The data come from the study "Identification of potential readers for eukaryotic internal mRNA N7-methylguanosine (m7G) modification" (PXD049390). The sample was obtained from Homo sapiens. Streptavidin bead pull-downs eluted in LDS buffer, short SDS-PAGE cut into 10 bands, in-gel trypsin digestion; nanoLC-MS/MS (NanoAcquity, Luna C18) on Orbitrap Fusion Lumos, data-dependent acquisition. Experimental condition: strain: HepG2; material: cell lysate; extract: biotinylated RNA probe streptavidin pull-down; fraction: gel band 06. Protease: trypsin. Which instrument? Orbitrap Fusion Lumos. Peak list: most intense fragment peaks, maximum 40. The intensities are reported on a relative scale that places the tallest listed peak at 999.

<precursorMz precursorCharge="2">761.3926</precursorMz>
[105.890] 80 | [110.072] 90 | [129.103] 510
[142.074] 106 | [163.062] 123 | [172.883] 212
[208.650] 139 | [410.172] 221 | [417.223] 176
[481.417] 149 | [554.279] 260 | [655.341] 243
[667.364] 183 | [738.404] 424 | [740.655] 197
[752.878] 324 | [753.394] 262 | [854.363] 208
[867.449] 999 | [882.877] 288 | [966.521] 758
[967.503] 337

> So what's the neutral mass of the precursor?
(m/z − 1.00728) × 2 = 1520.771 Da.

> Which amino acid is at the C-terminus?
Arginine, written R.

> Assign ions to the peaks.
417.223 → y3
554.279 → y4
667.364 → y5
738.404 → y6
867.449 → y7
966.521 → y8
655.341 → b6
410.172 → b4-H2O
752.878 → precursor-NH3++
110.072 → imm. H

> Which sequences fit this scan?
[-17.0265]-QQSTKVEALHQNR, 0.99

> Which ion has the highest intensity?
The m/z 867.449 peak is y7, meaning the last 7 residues (EALHQNR), charge 1+.

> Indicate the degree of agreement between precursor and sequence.
We calculate m/z 761.3921, so the error is +0.7 ppm.

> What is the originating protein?
Zinc finger protein 346 (ZNF346, Q9UL40), residues 166 to 178.

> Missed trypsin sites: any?
1 left uncut: after K5.